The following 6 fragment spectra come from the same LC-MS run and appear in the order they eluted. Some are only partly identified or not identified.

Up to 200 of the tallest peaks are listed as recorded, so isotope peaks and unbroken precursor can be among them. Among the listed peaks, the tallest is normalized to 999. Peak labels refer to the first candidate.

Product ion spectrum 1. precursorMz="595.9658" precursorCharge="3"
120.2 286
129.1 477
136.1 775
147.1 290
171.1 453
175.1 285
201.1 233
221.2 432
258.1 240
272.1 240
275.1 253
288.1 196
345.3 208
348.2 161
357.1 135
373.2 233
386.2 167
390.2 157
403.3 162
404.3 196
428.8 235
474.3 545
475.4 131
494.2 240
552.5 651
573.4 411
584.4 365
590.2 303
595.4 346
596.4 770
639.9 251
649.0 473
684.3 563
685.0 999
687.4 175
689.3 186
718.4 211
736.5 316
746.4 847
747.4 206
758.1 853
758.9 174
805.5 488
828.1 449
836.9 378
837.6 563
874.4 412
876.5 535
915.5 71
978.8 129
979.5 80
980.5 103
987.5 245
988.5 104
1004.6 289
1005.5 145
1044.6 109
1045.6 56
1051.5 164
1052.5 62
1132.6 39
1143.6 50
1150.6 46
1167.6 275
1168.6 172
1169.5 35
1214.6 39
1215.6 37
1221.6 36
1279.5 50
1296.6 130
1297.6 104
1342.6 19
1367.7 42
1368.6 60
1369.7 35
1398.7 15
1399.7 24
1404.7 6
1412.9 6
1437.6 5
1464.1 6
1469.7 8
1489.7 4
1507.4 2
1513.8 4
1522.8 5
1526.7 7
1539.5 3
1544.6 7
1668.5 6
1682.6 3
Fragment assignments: 147.1 (y1 +K) | 275.1 (y2 +Q) | 404.3 (y3 +E) | 718.4 (y5 +WK) | 805.5 (y6 +S) | 403.3 (y6^2) | 876.5 (y7 +A) | 1004.6 (y8 +Q) | 1167.6 (y9 +Y) | 584.4 (y9^2) | 390.2 (y9^3) | 1296.6 (y10 +E) | 649.0 (y10^2) | 1367.7 (y11 +A) | 684.3 (y11^2) | 758.1 (y12^2 +F) | 836.9 (y14^2 +GT) | 171.1 (b2 +LG) | 272.1 (b3 +T) | 129.1 (y1-18) | 258.1 (y2-17) | 386.2 (y3-18) | 987.5 (y8-17) | 1150.6 (y9-17) | 1279.5 (y10-17) | 639.9 (y10-18^2) | 1051.5 (b10-17) | 494.2 (y8-17^2 or y8-18^2) | 590.2 (parent-18^3) | 120.2 (imm. F) | 136.1 (imm. Y) | 988.5 (y8-17 iso1) | 1005.5 (y8 iso1) | 1052.5 (b10-17 iso1) | 1168.6 (y9 iso1) | 1297.6 (y10 iso1)
Rank 1: LGTFAEYQASWKEQK
Match probability: 0.99

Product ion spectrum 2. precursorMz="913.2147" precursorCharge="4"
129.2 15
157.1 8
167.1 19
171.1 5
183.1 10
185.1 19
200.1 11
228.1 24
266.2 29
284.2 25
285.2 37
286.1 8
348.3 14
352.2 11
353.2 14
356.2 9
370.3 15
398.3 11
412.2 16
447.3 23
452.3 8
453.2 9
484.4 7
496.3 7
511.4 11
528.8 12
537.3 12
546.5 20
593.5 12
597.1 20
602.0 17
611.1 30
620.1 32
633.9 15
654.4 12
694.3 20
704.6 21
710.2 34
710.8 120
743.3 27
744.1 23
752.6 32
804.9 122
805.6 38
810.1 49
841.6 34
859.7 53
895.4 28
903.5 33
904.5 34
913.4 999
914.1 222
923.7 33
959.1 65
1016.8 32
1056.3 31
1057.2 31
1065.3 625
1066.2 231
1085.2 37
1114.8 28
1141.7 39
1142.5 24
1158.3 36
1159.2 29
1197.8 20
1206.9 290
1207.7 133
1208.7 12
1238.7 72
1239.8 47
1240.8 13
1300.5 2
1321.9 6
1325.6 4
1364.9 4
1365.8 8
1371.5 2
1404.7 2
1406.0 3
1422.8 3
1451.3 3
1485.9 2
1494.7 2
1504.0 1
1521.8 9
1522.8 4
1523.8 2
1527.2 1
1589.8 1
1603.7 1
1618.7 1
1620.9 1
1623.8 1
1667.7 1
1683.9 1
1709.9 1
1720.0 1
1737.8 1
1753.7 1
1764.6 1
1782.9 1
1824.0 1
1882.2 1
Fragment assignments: 348.3 (y3 +NSK) | 447.3 (y4 +V) | 859.7 (y17^2) | 923.7 (y18^2 +Q) | 959.1 (y19^2 +A) | 1065.3 (y21^2 +PD) | 710.8 (y21^3) | 1114.8 (y22^2 +V) | 1158.3 (y23^2 +S) | 1206.9 (y24^2 +P) | 804.9 (y24^3) | 1141.7 (y35^3) | 228.1 (b2 +LN) | 285.2 (b3 +G) | 1238.7 (b13) | 620.1 (b13^2) | 129.2 (y1-18) | 1197.8 (y24-18^2) | 370.3 (a4) | 1239.8 (b13 iso1)
Rank 1: LNGIAKGPGLSTEPSVPDAQVSTRPSQSAGNADVNSK
Match probability: 0.90

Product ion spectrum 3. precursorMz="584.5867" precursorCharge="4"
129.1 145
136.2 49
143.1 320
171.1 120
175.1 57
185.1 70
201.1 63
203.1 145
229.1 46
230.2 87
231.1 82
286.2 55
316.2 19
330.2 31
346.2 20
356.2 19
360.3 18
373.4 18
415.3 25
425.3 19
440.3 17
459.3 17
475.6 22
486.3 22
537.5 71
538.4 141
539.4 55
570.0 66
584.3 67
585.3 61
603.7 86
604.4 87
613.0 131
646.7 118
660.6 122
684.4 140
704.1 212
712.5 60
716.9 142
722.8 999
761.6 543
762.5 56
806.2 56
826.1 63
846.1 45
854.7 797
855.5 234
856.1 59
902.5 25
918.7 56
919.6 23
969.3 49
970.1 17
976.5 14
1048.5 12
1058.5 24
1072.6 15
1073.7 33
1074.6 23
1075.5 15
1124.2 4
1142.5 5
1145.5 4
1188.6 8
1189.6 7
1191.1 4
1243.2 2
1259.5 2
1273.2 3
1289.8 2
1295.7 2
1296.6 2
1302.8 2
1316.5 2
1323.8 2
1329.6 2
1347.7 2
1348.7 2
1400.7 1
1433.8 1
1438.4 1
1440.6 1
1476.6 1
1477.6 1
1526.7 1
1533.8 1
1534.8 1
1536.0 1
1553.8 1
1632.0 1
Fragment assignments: 175.1 (y1 +R) | 475.6 (y8^2) | 603.7 (y10^2 +QQ) | 660.6 (y11^2 +N) | 806.2 (y13^2 +YQ) | 854.7 (y14^2 +P) | 570.0 (y14^3) | 918.7 (y15^2 +K) | 613.0 (y15^3) | 969.3 (y16^2 +T) | 646.7 (y16^3) | 684.4 (y17^3 +L) | 722.8 (y18^3 +D) | 171.1 (b2 +AV) | 286.2 (b3 +D) | 143.1 (a2) | 136.2 (imm. Y)
Rank 1: AVDLTKPYQNQQLPVRVPLR
Match probability: 0.99

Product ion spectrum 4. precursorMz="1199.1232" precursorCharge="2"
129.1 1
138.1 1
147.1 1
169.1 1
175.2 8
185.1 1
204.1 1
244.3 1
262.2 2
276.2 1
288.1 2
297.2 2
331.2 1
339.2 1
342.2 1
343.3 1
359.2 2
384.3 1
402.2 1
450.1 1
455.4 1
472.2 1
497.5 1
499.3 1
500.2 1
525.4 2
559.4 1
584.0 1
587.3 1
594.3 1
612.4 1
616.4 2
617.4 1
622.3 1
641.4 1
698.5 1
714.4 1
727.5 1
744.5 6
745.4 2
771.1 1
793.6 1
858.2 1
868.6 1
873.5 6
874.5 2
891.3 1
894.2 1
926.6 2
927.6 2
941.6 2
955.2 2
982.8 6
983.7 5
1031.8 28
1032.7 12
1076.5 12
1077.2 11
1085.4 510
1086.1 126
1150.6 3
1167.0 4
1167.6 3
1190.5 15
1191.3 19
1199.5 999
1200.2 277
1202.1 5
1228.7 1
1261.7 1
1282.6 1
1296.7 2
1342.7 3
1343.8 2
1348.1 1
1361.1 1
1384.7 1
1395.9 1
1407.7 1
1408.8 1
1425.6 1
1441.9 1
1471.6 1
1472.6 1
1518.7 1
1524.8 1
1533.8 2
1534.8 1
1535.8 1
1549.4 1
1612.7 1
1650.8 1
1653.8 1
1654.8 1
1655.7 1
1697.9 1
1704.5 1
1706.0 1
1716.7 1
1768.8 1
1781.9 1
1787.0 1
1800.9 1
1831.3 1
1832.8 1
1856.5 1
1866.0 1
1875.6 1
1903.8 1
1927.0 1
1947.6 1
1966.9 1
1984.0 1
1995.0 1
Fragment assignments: 1085.4 (y20^2)
Rank 1: LDPAQSASRENLLEEQGSIALR
Match probability: 0.60
Other possibilities: something unlisted (prob. 0.40)

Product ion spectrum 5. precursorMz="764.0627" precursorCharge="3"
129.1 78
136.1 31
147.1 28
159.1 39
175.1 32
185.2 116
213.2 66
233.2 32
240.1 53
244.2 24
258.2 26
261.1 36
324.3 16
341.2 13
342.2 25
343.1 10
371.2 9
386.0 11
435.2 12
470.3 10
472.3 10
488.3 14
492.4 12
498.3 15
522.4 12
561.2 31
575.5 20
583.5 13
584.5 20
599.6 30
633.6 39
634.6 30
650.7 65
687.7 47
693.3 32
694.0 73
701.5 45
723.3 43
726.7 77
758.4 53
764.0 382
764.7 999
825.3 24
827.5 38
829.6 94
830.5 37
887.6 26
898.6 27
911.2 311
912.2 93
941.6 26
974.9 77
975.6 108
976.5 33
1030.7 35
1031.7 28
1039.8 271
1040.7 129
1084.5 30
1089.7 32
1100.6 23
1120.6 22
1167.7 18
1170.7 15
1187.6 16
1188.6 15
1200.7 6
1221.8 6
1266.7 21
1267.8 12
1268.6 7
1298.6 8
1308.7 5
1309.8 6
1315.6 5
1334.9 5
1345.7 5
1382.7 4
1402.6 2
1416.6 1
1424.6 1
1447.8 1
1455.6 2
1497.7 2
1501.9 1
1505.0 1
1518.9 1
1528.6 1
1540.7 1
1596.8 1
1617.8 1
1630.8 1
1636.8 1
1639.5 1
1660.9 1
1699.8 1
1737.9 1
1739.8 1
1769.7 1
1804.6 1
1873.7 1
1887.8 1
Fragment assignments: 175.1 (y1 +R) | 435.2 (y3 +FI) | 522.4 (y4 +S) | 386.0 (y6^2 +FT) | 827.5 (y7 +G) | 1170.7 (y10 +TEL) | 829.6 (y14^2) | 911.2 (y15^2 +Y) | 974.9 (y16^2 +K) | 650.7 (y16^3) | 1039.8 (y17^2 +E) | 726.7 (y18^3 +V) | 213.2 (b2 +LV) | 342.2 (b3 +E) | 470.3 (b4 +K) | 633.6 (b5 +Y) | 1120.6 (b9) | 561.2 (b9^2) | 1030.7 (y17-18^2) | 324.3 (b3-18) | 723.3 (b12-18^2) | 185.2 (a2) | 758.4 (parent-18^3) | 136.1 (imm. Y)
Rank 1: LVEKYESDRTELGFTSFIR
Match probability: 0.99

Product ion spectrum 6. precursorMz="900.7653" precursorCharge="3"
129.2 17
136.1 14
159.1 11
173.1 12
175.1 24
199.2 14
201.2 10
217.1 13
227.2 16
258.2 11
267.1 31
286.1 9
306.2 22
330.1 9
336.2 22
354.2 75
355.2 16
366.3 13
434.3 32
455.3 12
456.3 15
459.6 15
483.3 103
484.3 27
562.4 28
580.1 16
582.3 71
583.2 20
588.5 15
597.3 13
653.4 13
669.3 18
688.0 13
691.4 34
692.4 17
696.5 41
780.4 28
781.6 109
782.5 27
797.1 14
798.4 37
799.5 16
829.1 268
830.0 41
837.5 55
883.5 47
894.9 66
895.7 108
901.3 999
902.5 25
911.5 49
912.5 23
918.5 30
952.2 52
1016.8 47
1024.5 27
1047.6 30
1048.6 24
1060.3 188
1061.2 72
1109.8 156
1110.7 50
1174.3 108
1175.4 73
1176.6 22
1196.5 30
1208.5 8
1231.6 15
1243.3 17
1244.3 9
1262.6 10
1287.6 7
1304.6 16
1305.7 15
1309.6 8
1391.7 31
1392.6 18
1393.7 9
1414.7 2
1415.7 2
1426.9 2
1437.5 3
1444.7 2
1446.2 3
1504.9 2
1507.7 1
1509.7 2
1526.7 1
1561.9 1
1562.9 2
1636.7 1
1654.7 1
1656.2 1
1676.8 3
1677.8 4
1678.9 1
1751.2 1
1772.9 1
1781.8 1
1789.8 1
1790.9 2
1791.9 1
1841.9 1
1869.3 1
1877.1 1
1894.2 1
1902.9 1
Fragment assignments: 175.1 (y1 +R) | 306.2 (y2 +M) | 434.3 (y3 +Q) | 562.4 (y4 +K) | 691.4 (y5 +E) | 918.5 (y7 +NL) | 1047.6 (y8 +E) | 588.5 (y9^2 +Q) | 1304.6 (y10 +E) | 1391.7 (y11 +S) | 696.5 (y11^2) | 1504.9 (y12 +L) | 1561.9 (y13 +G) | 781.6 (y13^2) | 1676.8 (y14 +D) | 895.7 (y15^2 +I) | 952.2 (y16^2 +I) | 1016.8 (y17^2 +E) | 1060.3 (y18^2 +S) | 1109.8 (y19^2 +V) | 1174.3 (y20^2 +E) | 829.1 (y21^3 +H) | 217.1 (b2 +SE) | 354.2 (b3 +H) | 483.3 (b4 +E) | 582.3 (b5 +V) | 669.3 (b6 +S) | 798.4 (b7 +E) | 911.5 (b8 +I) | 456.3 (b8^2) | 1024.5 (b9 +I) | 1196.5 (b11 +DG) | 1309.6 (b12 +L) | 1287.6 (y10-17) | 199.2 (b2-18) | 336.2 (b3-18) | 780.4 (b7-18) | 455.3 (a4) | 894.9 (parent-18^3) | 355.2 (b3 iso1) | 484.3 (b4 iso1) | 583.2 (b5 iso1) | 692.4 (y5 iso1) | 799.5 (b7 iso1) | 912.5 (b8 iso1) | 1048.6 (y8 iso1) | 1305.7 (y10 iso1) | 1392.6 (y11 iso1) | 1562.9 (y13 iso1) | 1677.8 (y14 iso1)
Rank 1: SEHEVSEIIDGLSEQENLEKQMR
Match probability: 0.99

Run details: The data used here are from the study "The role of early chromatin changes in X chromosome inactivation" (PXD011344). organism=Mus musculus. The proteins underwent trypsin digestion. Instrument: Orbitrap Fusion, HCD. MS2 resolution: low (0.5 m/z tolerance).